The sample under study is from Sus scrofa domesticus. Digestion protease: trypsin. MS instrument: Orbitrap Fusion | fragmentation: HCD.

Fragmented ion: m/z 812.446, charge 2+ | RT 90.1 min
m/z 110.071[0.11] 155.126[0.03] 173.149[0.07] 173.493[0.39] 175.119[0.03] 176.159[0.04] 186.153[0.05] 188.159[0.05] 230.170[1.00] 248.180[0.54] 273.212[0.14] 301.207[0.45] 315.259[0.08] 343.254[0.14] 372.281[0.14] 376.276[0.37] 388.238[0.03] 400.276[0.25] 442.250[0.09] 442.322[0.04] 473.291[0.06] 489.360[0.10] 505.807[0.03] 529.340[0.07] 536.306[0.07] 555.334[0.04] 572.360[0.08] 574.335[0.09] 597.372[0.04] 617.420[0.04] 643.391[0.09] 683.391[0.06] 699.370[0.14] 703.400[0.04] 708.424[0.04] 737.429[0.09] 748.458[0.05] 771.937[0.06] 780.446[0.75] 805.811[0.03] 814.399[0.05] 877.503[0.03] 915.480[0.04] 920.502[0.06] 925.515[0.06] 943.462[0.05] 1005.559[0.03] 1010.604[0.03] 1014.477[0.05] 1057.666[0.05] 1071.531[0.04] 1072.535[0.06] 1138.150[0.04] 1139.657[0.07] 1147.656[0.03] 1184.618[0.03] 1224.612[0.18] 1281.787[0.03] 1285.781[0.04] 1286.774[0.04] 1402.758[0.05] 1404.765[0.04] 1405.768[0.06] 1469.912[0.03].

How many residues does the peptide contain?
Residues: 10.

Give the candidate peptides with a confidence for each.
{"[+229.1629]-AVPLAEDYC[+57.0215]K[+229.1629]": 0.99}

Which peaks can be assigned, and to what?
230.170 cleaved tag
273.212 a1+
301.207 b1+
372.281 a2+
376.276 y1+
400.276 b2+
536.306 y2+
699.370 y3+
814.399 y4+
925.515 b7+
1014.477 y6+
1224.612 y8+

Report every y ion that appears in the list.
y1, y2, y3, y4, y6 and y8.